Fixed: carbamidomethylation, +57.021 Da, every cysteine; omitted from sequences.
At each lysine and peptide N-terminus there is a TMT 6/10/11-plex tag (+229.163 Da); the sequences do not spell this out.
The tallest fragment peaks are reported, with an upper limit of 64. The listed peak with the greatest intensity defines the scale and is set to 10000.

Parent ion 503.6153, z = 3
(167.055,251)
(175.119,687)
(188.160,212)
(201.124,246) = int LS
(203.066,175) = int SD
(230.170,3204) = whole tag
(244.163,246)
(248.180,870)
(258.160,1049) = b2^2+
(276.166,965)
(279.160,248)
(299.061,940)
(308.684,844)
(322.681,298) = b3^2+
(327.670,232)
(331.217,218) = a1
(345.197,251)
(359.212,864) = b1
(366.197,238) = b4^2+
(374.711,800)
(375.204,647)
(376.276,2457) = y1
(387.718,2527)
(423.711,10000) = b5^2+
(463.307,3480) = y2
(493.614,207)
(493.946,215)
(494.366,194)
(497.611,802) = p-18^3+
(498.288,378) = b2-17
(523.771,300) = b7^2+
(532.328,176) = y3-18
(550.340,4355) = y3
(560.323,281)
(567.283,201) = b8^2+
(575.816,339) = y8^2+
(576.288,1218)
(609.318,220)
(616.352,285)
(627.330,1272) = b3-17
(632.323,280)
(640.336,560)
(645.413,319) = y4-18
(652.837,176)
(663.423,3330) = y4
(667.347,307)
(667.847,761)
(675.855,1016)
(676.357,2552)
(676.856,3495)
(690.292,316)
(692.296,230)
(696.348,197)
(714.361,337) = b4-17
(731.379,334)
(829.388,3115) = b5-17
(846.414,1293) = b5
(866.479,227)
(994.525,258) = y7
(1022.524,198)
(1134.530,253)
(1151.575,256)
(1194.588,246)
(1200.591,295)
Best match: ERESDLSSK, very strong
PTMs: only the fixed ones
Molecular formula: C57[13C]8H111N15[15N]2O23
Explained intensity: 62%
Bonds covered: 8 of 8
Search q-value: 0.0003
Protein match: Kinectin (KTN1, Q86UP2)
Residues: 951-959

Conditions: The sample material stems from Homo sapiens. Sample details: material: lung tissue; clinical group: never-smoker lung adenocarcinoma without EGFR or ALK alteration; extract: tryptic peptides, high-pH reversed-phase fraction, global proteome; fraction: 18. Cleaved with trypsin. Acquisition details: instrument Q Exactive, fragmentation HCD.